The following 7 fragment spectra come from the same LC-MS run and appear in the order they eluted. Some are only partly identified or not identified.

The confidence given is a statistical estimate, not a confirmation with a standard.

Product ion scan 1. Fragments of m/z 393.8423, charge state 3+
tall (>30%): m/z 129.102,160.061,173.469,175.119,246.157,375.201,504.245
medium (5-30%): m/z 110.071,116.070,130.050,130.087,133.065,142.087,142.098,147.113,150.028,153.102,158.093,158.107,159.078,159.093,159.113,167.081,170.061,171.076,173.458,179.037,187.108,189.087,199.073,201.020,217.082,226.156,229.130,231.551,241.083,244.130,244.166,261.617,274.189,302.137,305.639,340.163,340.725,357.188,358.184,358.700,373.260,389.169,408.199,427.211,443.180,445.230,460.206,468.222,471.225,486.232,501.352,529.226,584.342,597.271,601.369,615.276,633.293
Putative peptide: K(+58.01)DSASEEEAR
Match confidence: 70%
Runners-up: another sequence or form (30%)
Labelled peaks:
y1-NH3 158.09
int SA 159.08
a1 159.11
y1 175.12
int SE-CO 189.09
int SE-H2O 199.07
int SE 217.08
y2-NH3 229.13
y2 246.16
b2 302.14
y3-H2O 357.19
y3 375.20
b3 389.17
b4-NH3 443.18
b4 460.21
y4-H2O 486.23
y4 504.25
b5-H2O 529.23
y5-H2O 615.28
y5 633.29

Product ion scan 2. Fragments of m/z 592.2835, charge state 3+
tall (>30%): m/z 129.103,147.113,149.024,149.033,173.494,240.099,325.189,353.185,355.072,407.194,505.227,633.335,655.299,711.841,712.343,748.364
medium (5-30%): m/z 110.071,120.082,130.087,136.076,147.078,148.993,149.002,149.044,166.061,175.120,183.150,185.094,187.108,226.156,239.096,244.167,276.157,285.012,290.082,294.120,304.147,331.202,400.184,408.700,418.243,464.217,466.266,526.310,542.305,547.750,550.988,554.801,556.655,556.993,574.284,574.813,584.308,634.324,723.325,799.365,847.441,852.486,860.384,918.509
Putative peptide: (+27.99)-GGPILGASPHHSSSGEEK
Match confidence: 40%
Runners-up: another sequence or form (60%)
Labelled peaks:
imm(H) 110.07
y1-H2O 129.10
y1-NH3 130.09
y1 147.11
b3 240.10
y2 276.16
a4 325.19
b4 353.19
b5 466.27
y10++ 547.75
y13++ 655.30
y14++ 711.84
y14++ isotope 712.34
y7 723.33
y8 860.38

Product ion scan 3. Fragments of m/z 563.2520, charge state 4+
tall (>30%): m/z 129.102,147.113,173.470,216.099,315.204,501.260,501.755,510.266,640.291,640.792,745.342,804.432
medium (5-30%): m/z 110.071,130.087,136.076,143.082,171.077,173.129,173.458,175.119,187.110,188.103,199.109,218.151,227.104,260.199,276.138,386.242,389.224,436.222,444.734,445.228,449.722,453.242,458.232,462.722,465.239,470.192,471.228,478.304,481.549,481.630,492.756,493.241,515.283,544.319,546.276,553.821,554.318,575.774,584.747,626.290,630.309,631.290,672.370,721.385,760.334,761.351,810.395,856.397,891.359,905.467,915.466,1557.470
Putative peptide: unknown

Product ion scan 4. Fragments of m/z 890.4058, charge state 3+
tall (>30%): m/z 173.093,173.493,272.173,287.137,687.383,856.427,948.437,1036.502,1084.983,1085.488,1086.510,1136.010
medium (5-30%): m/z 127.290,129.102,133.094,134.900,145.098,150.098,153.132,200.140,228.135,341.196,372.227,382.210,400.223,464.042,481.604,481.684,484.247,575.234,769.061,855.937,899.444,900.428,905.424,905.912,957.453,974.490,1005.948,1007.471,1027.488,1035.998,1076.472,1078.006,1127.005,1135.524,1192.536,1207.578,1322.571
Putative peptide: TANLTGTDSPETDASASLQQNKS(+79.97)PR
Match confidence: 85%
Runners-up: another sequence or form (15%)
Theoretical neutral mass: 2668.1977 Da | Taxon: Homo sapiens
Labelled peaks:
a2 145.10
b2 173.09
int NL-CO 200.14
int NL 228.14
y2 272.17
b3 287.14
y3-H3PO4 341.20
a4 372.23
b4-H2O 382.21
b4 400.22
b5-NH3 484.25
y16-H3PO4++ 855.94
y17-H3PO4++ 899.44
y17++ 948.44
y18++ 1005.95
y20-H3PO4++ 1036.00
y20-H3PO4++ isotope 1036.50
y20-NH3++ 1076.47
y20++ 1084.98
y20++ isotope 1085.49
y21-H3PO4++ 1086.51
y21-NH3++ 1127.01

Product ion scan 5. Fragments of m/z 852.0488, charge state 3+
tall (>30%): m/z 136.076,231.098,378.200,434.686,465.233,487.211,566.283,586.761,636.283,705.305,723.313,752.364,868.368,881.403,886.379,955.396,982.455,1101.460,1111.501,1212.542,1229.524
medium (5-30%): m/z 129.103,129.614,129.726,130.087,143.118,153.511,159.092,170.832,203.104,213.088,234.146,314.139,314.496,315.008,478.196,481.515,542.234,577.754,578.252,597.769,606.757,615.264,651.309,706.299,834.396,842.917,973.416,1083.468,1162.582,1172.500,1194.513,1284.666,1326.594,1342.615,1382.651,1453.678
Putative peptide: (+27.99)-VEHNQSYSQAGITETEWTSGSSK
Match confidence: 65%
Runners-up: another sequence or form (35%)
Labelled peaks:
y1-H2O 129.10
y1-NH3 130.09
imm(Y) 136.08
imm(W) 159.09
int TE-CO 203.10
int TE-H2O 213.09
int TE 231.10
y2 234.15
y4 378.20
b7-H2O++ 434.69
y5 465.23
b8-H2O++ 478.20
b8++ 487.21
b9-H2O++ 542.23
y6 566.28
b10-H2O++ 577.75
b10-NH3++ 578.25
b10++ 586.76
y11-H2O++ 597.77
b11-NH3++ 606.76
b11++ 615.26
b5 636.28
b6-H2O 705.31
b6 723.31
y7 752.36
b7-H2O 868.37
y8 881.40
b7 886.38
b8-H2O 955.40
b8 973.42
y9 982.46
b9-H2O 1083.47
b9 1101.46
y10 1111.50
b10 1172.50
y11-H2O 1194.51
y11 1212.54
b11 1229.52
b12 1342.62
y13 1382.65
y14 1453.68

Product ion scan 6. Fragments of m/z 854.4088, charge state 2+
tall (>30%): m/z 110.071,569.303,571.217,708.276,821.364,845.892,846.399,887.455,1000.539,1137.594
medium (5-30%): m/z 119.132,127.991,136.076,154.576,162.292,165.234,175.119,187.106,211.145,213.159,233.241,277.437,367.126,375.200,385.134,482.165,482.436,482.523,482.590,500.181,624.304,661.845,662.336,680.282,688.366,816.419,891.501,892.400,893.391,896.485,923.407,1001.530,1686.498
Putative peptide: C(+58.01)LE(-18.01)NAHLAQALEAER
Match confidence: 90%
Theoretical neutral mass: 1706.8046 Da | Taxon: Homo sapiens
Labelled peaks:
imm(H) 110.07
y1 175.12
y3 375.20
b4-H2O 482.17
b4 500.18
y10++ 569.30
b5 571.22
y12++ 661.85
a6 680.28
y6 688.37
b6 708.28
y7 816.42
b7 821.36
parent-NH3++ 845.89
parent-NH3++ isotope 846.40
y8 887.46
b8 892.40
y9 1000.54
y10 1137.59

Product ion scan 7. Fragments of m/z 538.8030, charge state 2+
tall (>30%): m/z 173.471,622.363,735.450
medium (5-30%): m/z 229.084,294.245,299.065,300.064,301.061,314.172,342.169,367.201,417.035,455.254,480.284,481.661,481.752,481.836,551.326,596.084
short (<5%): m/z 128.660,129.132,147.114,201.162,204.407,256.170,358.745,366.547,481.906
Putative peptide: (+27.99)-EALLAALGYK
Match confidence: 90%
Theoretical neutral mass: 1075.5914 Da | Taxon: Homo sapiens
Labelled peaks:
y1 147.11
b2 229.08
int LAA 256.17
a3 314.17
b3 342.17
y3 367.20
b4 455.25
y4 480.28
y5 551.33
y6 622.36
y7 735.45

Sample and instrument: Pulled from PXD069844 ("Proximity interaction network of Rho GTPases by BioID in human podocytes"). Sample source (organism): Homo sapiens. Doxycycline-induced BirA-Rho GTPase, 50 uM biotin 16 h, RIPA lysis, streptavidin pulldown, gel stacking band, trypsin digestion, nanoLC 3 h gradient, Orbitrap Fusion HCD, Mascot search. Conditions of this sample: material: immortalized podocytes, streptavidin pulldown; treatment: BioID bait Rac1; genotype: wild type. Proteins were proteolysed with trypsin. Data acquired on Orbitrap Fusion.